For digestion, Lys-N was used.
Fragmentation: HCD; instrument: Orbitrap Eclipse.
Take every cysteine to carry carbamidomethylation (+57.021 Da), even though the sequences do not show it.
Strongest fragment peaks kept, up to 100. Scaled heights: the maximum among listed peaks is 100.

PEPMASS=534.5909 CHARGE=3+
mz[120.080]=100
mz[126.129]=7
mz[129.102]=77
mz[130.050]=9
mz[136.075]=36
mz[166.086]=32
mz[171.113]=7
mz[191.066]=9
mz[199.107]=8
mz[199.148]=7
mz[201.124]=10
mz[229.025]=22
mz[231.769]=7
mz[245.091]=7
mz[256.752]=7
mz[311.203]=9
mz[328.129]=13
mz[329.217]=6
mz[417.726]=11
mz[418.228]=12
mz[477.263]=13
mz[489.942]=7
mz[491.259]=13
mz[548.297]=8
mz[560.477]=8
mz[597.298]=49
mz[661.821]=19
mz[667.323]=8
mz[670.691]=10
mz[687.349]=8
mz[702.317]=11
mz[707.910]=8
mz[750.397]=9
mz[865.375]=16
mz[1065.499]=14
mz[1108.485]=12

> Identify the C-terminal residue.
Phenylalanine, written F.

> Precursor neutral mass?
Subtract 1.00728 from the m/z and multiply the result by 3: 1600.751 Da.

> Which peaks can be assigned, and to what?
166.086 -> y1; 329.217 -> b3; 417.726 -> b7++; 491.259 -> b8++; 597.298 -> b10++; 661.821 -> b11++; 199.107 -> b2-NH3; 311.203 -> b3-H2O; 201.124 -> int. SI; 120.080 -> imm. F; 136.075 -> imm. Y

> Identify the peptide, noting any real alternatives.
KSIYGERFPDENF
P(correct): 99%